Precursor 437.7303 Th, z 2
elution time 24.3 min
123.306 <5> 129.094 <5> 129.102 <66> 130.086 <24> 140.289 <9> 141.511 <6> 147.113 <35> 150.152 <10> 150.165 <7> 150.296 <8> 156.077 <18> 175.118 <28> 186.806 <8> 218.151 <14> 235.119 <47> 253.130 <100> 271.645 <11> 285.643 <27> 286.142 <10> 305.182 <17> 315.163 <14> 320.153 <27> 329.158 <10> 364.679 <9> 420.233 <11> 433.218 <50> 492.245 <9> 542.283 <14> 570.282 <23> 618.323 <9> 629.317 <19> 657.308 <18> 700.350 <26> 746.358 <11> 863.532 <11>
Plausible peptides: {"RFEHSAK": "95%"}
Chemical formula: C38H59N13O11 | Calculated mass: 873.4457 Da | Bond coverage: 5 of 6 | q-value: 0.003 | Observed mass: 873.446 Da
Ion assignments:
147.113,y1
218.151,y2
305.182,y3
286.142,y5^2
433.218,b3
570.282,b4
285.643,b4^2
657.308,b5
329.158,b5^2
364.679,b6^2
129.102,y1-H2O
130.086,y1-NH3
700.350,y6-H2O
320.153,b5-H2O^2
542.283,a4
629.317,a5

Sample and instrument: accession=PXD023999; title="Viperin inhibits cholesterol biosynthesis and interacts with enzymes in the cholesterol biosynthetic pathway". Taxon: Homo sapiens. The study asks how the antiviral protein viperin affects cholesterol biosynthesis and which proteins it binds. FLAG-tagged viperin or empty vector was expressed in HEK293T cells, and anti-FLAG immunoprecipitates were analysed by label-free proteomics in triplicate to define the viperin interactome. Sample details: strain: HEK293T; material: cells; genotype: 3x-FLAG-viperin overexpression; treatment: anti-FLAG pull-down; extract: anti-FLAG immunoprecipitation. Proteins were proteolysed with trypsin. Instrument and fragmentation method: Orbitrap Fusion, HCD.